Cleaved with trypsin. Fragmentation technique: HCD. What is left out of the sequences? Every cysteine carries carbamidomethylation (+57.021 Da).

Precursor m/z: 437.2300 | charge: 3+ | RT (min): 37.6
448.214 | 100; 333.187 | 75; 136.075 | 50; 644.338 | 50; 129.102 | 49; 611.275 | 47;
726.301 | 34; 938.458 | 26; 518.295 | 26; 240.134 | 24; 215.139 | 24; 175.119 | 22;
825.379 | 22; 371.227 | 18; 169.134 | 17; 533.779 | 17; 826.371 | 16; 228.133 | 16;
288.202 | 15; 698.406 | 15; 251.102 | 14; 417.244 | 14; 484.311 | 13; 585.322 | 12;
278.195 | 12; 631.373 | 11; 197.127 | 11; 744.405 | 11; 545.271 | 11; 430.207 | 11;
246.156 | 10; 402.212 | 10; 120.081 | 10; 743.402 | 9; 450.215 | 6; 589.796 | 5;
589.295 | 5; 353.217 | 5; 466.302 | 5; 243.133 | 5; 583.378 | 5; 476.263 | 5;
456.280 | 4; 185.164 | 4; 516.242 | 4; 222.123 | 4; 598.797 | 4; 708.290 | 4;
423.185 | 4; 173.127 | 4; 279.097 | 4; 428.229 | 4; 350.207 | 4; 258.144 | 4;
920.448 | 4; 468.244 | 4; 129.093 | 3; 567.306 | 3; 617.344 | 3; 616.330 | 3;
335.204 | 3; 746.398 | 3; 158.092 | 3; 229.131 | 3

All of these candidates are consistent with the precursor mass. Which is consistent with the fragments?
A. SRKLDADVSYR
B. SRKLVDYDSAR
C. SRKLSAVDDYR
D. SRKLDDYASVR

Choose B, SRKLVDYDSAR. Totals of matched b and y ions: 4 for A, 10 for B, 4 for C and 4 for D.

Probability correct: 0.90
Fragment annotation:
mz,ion
136.075,immonium Y
158.092,y1-NH3
175.119,y1
229.131,y2-NH3
246.156,y2
251.102,DY-CO internal
279.097,DY internal
333.187,y3
350.207,b6++
430.207,y4-H2O
448.214,y4
456.280,KLVD internal
533.779,y9++
611.275,y5
708.290,y6-H2O
726.301,y6
825.379,y7
920.448,y8-H2O
938.458,y8